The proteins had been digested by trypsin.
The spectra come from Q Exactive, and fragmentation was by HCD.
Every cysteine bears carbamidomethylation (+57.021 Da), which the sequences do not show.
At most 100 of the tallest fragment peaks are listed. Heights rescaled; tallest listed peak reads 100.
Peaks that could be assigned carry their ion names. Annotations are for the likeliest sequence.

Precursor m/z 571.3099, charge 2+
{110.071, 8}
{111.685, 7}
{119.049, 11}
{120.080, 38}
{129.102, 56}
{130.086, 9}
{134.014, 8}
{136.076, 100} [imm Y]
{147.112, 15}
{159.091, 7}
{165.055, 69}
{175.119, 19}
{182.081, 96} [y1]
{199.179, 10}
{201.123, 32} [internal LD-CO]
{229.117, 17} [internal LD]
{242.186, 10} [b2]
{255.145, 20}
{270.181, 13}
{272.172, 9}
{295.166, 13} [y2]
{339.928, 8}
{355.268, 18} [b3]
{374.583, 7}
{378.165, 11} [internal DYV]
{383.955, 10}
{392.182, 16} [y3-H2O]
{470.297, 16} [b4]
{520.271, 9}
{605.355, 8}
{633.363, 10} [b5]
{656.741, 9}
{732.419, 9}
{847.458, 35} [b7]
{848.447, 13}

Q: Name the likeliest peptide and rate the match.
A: LKLDYVDLY
Confidence: 0.99

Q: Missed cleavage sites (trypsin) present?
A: Yes: after K2 (1 in all).

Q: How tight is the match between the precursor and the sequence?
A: Compared with the calculated m/z (571.3106), the error amounts to -1.3 ppm.